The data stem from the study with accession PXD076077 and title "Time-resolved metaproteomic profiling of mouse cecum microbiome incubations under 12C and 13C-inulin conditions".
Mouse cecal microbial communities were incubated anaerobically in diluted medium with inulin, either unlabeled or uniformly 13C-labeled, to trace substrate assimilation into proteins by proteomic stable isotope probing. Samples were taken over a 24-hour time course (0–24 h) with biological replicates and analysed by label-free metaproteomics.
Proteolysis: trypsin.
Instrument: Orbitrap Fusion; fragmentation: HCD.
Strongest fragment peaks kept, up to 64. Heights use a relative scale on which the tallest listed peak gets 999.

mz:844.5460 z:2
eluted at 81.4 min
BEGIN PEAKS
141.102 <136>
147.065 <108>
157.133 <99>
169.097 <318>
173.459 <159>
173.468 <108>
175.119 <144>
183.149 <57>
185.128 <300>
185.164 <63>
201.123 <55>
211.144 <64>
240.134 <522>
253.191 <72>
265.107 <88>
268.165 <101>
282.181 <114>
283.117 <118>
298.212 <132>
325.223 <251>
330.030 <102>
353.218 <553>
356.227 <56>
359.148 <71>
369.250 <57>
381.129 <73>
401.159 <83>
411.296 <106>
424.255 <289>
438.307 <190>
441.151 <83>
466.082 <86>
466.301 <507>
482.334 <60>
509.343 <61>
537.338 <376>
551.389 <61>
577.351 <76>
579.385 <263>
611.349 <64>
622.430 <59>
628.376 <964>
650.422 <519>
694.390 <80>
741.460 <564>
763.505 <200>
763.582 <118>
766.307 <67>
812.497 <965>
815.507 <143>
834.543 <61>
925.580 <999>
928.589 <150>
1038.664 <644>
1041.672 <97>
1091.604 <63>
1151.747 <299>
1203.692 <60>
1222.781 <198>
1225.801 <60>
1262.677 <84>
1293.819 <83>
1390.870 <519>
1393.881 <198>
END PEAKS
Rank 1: IAIPAALLLAIPASVVR
Estimated probability: 99%
Elemental formula: C80H142N20O19; Monoisotopic mass: 1687.0760 Da; Neutral mass: 1687.077 Da; Stretches of unproven order: I1-A2, P12-V16
Ions assigned: 141.102 (internal PA-CO); 157.133 (a2); 169.097 (internal PA); 175.119 (y1); 183.149 (internal IP-CO); 185.128 (b2); 211.144 (internal IP); 240.134 (internal PAA); 282.181 (internal AIP); 298.212 (b3); 353.218 (internal AIPA); 356.227 (y3-NH3); 369.250 (internal AALL); 411.296 (internal ALLL); 438.307 (a5); 466.301 (b5); 509.343 (a6); 537.338 (b6); 579.385 (internal PAALLL); 611.349 (y6-NH3); 622.430 (a7); 628.376 (y6); 650.422 (b7); 741.460 (y7); 763.505 (b8); 812.497 (y8); 925.580 (y9); 1038.664 (y10); 1151.747 (y11); 1222.781 (y12); 1293.819 (y13); 1390.870 (y14)